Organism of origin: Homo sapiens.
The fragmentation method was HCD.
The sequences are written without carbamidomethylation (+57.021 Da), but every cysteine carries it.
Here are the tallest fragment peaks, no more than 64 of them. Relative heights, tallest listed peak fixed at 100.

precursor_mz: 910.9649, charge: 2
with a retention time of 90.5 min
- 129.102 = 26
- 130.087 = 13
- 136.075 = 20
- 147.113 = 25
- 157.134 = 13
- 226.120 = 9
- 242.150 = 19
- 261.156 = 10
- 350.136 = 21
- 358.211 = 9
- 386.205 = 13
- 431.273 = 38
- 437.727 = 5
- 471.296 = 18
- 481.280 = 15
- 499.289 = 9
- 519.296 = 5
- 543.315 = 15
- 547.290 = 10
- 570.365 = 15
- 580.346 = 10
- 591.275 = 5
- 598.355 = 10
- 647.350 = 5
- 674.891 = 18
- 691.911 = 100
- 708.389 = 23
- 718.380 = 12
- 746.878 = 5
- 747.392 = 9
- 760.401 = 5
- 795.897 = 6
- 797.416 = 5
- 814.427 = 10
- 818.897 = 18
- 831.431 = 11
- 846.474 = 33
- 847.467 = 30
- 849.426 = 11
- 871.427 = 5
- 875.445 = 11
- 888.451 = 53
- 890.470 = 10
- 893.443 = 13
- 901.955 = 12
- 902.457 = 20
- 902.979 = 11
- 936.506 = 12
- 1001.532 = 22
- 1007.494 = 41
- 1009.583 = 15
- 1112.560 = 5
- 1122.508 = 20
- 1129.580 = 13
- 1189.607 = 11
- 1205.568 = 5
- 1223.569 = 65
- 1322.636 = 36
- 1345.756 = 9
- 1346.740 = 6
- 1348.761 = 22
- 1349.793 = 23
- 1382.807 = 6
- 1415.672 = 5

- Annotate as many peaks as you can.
  - y1, 147.113
- y3, 431.273
- y5, 647.350
- y6, 718.380
- y7, 849.426
- y9, 1007.494
- y11, 1223.569
- y12, 1322.636
- y14 2+, 746.878
- y16 2+, 818.897
- y17 2+, 875.445
- b3, 242.150
- b5, 386.205
- b6, 499.289
- b7, 598.355
- b9, 814.427
- y1-H2O, 129.102
- y1-NH3, 130.087
- y11-H2O, 1205.568
- b6-H2O, 481.280
- b7-H2O, 580.346
- a2, 157.134
- a5, 358.211
- a6, 471.296
- a7, 570.365
- precursor-H2O 2+, 901.955
- precursor-NH3 2+, 902.457

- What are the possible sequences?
  ALGSGLVTDGTMATDQRK, probability 99%

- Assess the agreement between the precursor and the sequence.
  Calc. m/z 910.9622, error +3.0 ppm.